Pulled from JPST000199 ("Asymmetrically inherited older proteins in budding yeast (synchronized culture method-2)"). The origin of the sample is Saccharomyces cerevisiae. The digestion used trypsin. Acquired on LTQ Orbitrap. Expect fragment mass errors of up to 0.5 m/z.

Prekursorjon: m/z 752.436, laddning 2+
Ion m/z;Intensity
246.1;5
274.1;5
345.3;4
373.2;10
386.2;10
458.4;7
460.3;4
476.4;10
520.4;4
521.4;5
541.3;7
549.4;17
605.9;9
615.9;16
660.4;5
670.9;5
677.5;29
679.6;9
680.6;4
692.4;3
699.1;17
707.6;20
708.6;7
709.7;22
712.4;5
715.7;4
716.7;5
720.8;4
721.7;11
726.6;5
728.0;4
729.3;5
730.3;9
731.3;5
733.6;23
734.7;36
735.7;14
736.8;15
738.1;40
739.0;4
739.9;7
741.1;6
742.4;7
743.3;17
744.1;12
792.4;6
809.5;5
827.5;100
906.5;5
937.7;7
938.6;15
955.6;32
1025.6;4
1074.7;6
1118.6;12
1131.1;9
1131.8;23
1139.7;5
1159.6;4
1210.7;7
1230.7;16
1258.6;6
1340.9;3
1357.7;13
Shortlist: no confident match
Neutral mass: 1502.857 Da